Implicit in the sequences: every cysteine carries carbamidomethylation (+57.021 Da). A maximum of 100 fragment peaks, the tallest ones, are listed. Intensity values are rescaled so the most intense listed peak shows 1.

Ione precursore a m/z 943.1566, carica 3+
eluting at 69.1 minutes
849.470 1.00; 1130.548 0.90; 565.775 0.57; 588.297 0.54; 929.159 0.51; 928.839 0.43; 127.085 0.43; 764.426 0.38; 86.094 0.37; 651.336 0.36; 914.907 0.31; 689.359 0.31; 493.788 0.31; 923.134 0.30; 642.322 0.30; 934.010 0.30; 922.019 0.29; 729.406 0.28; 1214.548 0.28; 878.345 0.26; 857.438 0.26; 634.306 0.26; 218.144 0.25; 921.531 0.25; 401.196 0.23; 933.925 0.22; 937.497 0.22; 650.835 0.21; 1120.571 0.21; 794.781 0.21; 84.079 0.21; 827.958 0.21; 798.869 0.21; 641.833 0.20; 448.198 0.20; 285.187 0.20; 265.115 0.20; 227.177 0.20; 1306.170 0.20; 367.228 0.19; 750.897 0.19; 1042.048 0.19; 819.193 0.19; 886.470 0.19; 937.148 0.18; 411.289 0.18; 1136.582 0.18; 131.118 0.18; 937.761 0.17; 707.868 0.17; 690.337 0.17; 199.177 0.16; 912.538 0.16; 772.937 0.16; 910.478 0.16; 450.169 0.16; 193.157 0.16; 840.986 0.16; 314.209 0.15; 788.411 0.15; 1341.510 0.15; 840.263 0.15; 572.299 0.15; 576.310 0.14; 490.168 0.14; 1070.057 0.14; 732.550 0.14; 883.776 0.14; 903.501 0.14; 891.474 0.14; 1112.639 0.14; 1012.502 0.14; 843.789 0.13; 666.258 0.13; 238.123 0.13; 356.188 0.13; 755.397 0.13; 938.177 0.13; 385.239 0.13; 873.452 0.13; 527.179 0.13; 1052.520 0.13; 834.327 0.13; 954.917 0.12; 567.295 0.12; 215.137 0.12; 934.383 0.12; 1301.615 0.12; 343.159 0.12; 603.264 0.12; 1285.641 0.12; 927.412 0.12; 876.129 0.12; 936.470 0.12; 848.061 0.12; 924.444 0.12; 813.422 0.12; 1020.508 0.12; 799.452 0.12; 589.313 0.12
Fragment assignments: -
Rank 1: not identified
Neutral mass: 2826.448 Da

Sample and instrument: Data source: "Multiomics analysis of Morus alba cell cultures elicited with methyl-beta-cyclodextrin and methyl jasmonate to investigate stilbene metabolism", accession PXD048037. Sample: Morus alba. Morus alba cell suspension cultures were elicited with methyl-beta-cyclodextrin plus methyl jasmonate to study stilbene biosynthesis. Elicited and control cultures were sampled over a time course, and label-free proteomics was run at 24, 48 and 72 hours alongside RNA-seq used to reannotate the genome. Protease: trypsin. Instrument: 6550 iFunnel Q-TOF LC/MS (fragmentation by CID).